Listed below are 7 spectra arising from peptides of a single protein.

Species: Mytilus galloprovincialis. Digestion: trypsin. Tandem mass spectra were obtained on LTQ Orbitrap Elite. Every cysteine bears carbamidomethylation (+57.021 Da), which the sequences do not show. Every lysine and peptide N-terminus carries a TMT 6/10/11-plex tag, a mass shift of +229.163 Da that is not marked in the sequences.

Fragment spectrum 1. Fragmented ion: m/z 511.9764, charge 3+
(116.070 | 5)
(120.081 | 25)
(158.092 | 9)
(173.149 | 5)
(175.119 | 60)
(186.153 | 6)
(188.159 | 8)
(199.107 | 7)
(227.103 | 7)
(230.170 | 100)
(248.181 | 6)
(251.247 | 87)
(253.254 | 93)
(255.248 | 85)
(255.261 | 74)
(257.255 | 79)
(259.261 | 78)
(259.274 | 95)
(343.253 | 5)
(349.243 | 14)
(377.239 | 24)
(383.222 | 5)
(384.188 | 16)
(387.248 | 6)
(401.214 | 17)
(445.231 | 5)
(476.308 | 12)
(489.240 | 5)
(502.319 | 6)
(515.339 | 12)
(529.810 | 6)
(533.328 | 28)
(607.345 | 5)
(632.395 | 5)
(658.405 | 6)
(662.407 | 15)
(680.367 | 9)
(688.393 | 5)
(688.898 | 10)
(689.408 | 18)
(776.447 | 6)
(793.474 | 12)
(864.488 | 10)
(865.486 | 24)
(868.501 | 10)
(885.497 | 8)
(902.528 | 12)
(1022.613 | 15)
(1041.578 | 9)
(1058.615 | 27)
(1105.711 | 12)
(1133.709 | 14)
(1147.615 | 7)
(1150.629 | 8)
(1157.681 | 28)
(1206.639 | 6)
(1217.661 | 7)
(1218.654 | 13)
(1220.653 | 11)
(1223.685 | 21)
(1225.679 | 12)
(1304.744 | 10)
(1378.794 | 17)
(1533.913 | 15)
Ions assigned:
120.081,immonium F
158.092,y1-NH3
175.119,y1
230.170,whole tag
349.243,a1
377.239,b1
384.188,y3-NH3
401.214,y3
476.308,b2
502.319,int GSK
529.810,y8^2
533.328,b3
632.395,b4
776.447,b6
885.497,y6-NH3
902.528,y6
1041.578,y8-NH3
1058.615,y8
1105.711,a7
1133.709,b7
1157.681,y9
1533.913,parent
Rank 1: FVGVGSKPER [0.99]

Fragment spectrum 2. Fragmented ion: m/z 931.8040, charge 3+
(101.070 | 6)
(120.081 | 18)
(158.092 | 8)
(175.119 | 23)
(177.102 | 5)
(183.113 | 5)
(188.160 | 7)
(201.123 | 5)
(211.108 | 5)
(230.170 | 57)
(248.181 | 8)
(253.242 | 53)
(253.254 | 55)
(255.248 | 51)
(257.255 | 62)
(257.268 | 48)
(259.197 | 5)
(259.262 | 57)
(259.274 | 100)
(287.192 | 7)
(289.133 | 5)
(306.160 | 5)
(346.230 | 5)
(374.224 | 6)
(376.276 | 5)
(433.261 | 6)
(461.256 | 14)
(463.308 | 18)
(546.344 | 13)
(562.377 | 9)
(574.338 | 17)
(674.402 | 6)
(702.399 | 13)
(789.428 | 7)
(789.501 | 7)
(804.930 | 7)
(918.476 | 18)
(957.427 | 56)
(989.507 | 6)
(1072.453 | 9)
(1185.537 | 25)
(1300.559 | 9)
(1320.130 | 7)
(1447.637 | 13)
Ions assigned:
101.070,immonium Q
120.081,immonium F
158.092,y1-NH3
175.119,y1
230.170,whole tag
259.197,a1
287.192,b1
289.133,y2-NH3
306.160,y2
346.230,a2
374.224,b2
433.261,a3
461.256,b3
546.344,a4
574.338,b4
674.402,a5
702.399,b5
789.428,b6
804.930,b11^2
918.476,b7
957.427,y8
989.507,b8
1072.453,y9
1185.537,y10
1300.559,y11
1447.637,y12
Rank 1: GSSLQSEAKFDIDSSMAFQMR [0.99]

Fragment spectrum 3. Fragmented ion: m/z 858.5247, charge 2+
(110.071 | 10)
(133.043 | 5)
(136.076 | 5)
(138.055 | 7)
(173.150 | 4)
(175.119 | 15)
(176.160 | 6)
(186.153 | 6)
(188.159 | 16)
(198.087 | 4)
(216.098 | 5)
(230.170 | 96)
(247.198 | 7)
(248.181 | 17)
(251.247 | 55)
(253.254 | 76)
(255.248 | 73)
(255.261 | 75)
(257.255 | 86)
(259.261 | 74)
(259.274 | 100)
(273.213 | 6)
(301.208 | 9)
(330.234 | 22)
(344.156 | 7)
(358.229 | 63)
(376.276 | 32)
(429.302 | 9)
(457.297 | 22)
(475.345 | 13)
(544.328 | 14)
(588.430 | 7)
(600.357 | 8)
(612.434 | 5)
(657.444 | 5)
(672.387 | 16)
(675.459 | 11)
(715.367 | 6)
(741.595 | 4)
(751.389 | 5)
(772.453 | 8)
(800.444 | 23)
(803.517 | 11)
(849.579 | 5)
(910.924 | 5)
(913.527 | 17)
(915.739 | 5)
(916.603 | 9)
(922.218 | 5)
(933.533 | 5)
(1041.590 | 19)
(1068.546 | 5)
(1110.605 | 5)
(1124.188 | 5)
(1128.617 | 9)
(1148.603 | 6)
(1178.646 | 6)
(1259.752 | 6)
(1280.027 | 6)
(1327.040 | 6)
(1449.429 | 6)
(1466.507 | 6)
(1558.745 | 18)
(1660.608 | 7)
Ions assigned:
230.170,whole tag
330.234,a1
344.156,int SQQ
358.229,b1
376.276,y1
429.302,a2
457.297,b2
475.345,y2
544.328,b3
588.430,y3
657.444,y4-H2O
672.387,b4
675.459,y4
772.453,a5
800.444,b5
803.517,y5
913.527,b6
916.603,y6
1041.590,b7
1110.605,b8-H2O
1128.617,b8
1259.752,y9
Rank 1: QVSQQLQSLVK [0.99]

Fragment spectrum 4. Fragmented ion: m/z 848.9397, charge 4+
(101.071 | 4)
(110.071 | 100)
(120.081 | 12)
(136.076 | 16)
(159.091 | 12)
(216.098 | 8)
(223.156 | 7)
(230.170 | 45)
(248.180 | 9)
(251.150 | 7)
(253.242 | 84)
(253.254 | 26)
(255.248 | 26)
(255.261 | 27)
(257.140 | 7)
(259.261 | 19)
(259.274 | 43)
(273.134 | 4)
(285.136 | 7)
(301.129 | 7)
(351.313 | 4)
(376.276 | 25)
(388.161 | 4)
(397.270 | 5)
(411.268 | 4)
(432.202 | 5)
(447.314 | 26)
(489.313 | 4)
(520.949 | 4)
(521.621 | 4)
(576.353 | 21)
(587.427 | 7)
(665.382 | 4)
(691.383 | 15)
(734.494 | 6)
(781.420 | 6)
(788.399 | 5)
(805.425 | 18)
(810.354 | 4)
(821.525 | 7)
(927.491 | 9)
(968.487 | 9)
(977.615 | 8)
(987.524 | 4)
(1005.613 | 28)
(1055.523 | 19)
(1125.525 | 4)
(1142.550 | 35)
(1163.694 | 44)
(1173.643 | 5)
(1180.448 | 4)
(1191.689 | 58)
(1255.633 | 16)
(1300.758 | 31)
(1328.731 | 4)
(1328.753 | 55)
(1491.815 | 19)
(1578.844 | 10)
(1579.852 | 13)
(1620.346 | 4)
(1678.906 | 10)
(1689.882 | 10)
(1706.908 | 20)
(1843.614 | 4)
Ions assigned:
101.071,immonium Q
110.071,immonium H
120.081,immonium F
136.076,immonium Y
159.091,immonium W
216.098,int SQ
223.156,int HL-CO
230.170,whole tag
251.150,int HL
257.140,int FH-CO
273.134,int HY-CO
285.136,int FH
301.129,int HY
376.276,y1
388.161,int HYS
411.268,b3^2
432.202,int FFH
447.314,y2
576.353,y3
587.427,b1
691.383,y4
734.494,b2
781.420,b9-NH3^2
788.399,y5-NH3
805.425,y5
821.525,b3
927.491,b11^2
968.487,y6
977.615,a5
1005.613,b5
1055.523,y7
1125.525,y8-NH3
1142.550,y8
1163.694,a6
1191.689,b6
1255.633,y9
1300.758,a7
1328.753,b7
1491.815,b8
1578.844,b9
1579.852,b9 isotope
1678.906,a10
1689.882,b10-NH3
1706.908,b10
Rank 1: KFSPSWHYSQFFHLSSYNDEAK [0.99]

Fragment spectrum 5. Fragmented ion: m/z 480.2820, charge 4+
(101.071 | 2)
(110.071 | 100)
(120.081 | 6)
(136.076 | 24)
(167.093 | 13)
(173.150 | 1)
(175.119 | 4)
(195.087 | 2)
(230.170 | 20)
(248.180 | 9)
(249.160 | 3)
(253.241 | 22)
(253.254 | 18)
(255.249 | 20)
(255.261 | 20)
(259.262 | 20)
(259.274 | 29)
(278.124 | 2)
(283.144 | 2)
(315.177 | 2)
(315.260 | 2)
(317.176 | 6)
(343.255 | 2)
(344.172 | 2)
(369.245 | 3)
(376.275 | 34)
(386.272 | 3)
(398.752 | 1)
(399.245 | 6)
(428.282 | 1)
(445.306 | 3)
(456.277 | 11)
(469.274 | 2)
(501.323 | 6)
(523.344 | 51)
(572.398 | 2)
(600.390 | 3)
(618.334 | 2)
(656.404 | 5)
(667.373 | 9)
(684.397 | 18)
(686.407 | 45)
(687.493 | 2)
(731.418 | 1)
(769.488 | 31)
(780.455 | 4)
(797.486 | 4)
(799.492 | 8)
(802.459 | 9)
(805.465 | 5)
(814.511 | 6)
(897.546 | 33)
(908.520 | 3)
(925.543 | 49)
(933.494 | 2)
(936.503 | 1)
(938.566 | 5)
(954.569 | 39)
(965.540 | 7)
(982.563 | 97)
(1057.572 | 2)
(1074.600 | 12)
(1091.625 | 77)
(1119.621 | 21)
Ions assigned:
101.071,immonium Q
110.071,immonium H
120.081,immonium F
136.076,immonium Y
167.093,int GH-CO
195.087,int GH
230.170,whole tag
376.275,y1
386.272,b1
399.245,b5^2
445.306,a2
456.277,b2-NH3
523.344,y2
656.404,a4
667.373,b4-NH3
684.397,b4
686.407,y3
769.488,a5
780.455,b5-NH3
797.486,b5
799.492,y4
897.546,a6
908.520,b6-NH3
925.543,b6
954.569,a7
965.540,b7-NH3
982.563,b7
1091.625,a8
1119.621,b8
Rank 1: RSPNLQGHIYFK [0.99]

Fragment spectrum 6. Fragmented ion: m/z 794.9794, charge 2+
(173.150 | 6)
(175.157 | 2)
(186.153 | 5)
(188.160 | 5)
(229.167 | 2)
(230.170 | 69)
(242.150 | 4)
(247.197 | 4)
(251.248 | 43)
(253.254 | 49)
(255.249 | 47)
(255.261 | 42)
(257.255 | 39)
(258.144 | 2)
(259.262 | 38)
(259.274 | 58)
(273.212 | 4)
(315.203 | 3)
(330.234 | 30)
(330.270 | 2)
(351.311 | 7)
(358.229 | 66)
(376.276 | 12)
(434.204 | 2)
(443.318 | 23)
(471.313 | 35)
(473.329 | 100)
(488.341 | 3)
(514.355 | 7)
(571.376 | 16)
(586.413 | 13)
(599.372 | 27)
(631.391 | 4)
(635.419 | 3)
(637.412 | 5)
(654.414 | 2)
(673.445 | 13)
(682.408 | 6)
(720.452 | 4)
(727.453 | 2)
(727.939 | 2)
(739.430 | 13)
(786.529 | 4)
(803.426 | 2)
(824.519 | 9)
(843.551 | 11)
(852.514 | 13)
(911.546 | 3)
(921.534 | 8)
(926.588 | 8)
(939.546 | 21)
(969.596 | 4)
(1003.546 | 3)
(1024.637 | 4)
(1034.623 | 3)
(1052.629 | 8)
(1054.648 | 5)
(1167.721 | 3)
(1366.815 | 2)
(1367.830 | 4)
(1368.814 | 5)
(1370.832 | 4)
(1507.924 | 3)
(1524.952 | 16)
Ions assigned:
230.170,whole tag
258.144,int GLS
330.234,a1
358.229,b1
376.276,y1
443.318,a2
471.313,b2
473.329,y2
571.376,a3
586.413,y3
599.372,b3
673.445,y4
682.408,b4-CH4SO
739.430,b5-CH4SO
786.529,y5
803.426,b5
843.551,y6
852.514,b6-CH4SO
926.588,y7-CH4SO
939.546,b7-CH4SO
1003.546,b7
1052.629,b8-CH4SO
1054.648,y8-CH4SO
Rank 1: QIQM(ox)GLSLPK [0.99]

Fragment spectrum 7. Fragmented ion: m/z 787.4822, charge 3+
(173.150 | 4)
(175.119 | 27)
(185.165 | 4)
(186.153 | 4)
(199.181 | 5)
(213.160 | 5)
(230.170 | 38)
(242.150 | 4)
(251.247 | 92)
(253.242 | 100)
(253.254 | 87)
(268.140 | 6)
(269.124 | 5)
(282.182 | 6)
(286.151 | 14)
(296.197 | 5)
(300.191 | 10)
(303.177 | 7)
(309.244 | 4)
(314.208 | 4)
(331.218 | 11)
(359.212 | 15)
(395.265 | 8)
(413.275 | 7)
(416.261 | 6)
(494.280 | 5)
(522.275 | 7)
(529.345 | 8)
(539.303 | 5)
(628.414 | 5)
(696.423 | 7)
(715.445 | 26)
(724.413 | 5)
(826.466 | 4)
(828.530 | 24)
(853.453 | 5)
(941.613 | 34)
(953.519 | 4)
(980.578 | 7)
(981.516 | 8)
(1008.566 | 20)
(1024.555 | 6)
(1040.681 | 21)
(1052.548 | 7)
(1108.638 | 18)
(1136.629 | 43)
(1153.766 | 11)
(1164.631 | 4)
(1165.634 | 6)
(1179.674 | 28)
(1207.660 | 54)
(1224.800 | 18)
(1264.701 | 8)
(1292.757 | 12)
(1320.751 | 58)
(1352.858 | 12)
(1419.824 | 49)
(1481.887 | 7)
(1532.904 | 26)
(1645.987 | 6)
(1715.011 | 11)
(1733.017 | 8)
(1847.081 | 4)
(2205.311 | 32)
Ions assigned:
175.119,y1
185.165,int LV-CO
213.160,int LV
230.170,whole tag
242.150,int IQ
282.182,int LSV-H2O
286.151,y2-NH3
296.197,int LLS-H2O
300.191,int LSV
303.177,y2
314.208,int LLS
331.218,a1
359.212,b1
413.275,int VLLS
416.261,y3
494.280,a2
522.275,b2
529.345,y4
628.414,y5
715.445,y6
828.530,y7
941.613,y8
980.578,a4
1008.566,b4
1040.681,y9
1108.638,a5
1136.629,b5
1153.766,y10
1179.674,a6
1207.660,b6
1224.800,y11
1292.757,a7
1320.751,b7
1352.858,y12
1419.824,b8
1532.904,b9
1645.987,b10
1715.011,b11-H2O
1733.017,b11
Rank 1: EYKEQALVLLSVLIQR [0.99]

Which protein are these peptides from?
Vitellogenin (MGAL_10B083961, A0A8B6F3S5).